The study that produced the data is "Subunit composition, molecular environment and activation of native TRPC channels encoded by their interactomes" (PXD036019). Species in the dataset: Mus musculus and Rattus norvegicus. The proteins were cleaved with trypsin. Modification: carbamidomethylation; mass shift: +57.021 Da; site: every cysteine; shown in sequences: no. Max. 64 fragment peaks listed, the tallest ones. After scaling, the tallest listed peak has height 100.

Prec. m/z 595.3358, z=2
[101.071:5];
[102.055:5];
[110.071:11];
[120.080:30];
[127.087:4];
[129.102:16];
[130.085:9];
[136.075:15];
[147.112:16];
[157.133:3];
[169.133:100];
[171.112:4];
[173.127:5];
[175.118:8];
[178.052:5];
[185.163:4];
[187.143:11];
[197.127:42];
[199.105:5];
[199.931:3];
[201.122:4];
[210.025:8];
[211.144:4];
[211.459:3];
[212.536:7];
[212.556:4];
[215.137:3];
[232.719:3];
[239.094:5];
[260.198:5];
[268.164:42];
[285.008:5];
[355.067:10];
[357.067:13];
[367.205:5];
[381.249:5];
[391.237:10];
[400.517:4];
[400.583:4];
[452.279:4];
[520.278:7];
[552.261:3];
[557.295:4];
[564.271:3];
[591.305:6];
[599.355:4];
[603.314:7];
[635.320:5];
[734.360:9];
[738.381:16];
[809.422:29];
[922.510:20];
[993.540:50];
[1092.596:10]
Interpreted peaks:
| m/z | ion |
|---|---|
| 147.112 | y1+ +K |
| 260.198 | y2+ +L |
| 391.237 | y3+ +M |
| 520.278 | y4+ +E |
| 738.381 | y6+ +FA |
| 809.422 | y7+ +A |
| 922.510 | y8+ +L |
| 993.540 | y9+ +A |
| 1092.596 | y10+ +V |
| 197.127 | b2+ +PV |
| 268.164 | b3+ +A |
| 381.249 | b4+ +L |
| 452.279 | b5+ +A |
| 599.355 | b6+ +F |
| 129.102 | y1-H2O+ |
| 130.085 | y1-NH3+ |
| 169.133 | a2+ |
| 171.112 | int. VA |
| 102.055 | immonium E |
| 120.080 | immonium F |
Rank 1: PVALAFAEMLK
Chance of being right: 0.99
Chemical formula: C56H92N12O14S
Intensity explained: 68%
Cleavages seen: 10 of 10
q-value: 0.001
Neutral mass: 1188.657 Da
Specificity: one end was not made by the enzyme
Order not shown by the fragments: none